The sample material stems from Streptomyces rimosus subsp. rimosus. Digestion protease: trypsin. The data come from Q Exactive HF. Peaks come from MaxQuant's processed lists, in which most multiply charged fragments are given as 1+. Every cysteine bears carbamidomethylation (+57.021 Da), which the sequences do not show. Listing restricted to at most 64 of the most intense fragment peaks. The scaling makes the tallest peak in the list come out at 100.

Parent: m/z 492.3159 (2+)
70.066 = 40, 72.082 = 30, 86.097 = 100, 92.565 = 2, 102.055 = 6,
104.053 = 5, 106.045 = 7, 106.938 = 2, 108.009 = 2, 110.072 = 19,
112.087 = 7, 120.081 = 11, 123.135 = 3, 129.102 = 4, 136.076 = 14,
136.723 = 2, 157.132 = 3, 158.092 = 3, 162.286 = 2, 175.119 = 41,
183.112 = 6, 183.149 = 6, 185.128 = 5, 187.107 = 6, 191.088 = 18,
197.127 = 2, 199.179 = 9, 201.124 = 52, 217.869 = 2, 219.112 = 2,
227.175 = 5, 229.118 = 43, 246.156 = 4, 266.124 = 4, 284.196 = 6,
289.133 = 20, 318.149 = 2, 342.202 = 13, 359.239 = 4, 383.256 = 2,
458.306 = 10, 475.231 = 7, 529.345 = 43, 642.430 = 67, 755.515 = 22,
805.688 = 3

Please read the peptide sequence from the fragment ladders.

The precursor m/z of 492.3159 at charge 2+ translates to a neutral mass of 982.617 Da.

In the y series, reading runs from the C-terminus and begins at water plus a proton (19.018):
y1 175.119: +156.101 = R
y2 246.156: +71.037 = A
y3 359.239: +113.083 = L/I
y4 458.306: +99.067 = V
y5 529.345: +71.039 = A
y6 642.430: +113.085 = L/I
y7 755.515: +113.085 = L/I
Last y ion to MH+: 228.11 = perhaps D + L/I, or E + V, or M + P (order unknown)

b ladder, starting at 1.007 for a proton, read from the N-terminus:
b2 229.118: +228.111 = perhaps D + L/I, or E + V, or M + P (order unknown)
b3 342.202: +113.084 = L/I

Result: <228.111>LLAVLAR, incomplete where a mass is shown. Any L could be I.

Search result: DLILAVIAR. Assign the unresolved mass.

DL weighs 228.111, for the gap of 228.111.
The peptide's calculated mass is 982.618 Da.

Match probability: 99%
Fragment assignments:
72.082,Imm-V
86.097,Imm-L/I
112.087,Imm-R-NH3
157.132,internal-LA-CO
158.092,y1-NH3+
175.119,y1+
185.128,internal-LA
199.179,internal-LI-CO
201.124,a2+
227.175,internal-LI
229.118,b2+
246.156,y2+
284.196,internal-LAV
342.202,b3+
359.239,y3+
458.306,y4+
529.345,y5+
642.430,y6+
755.515,y7+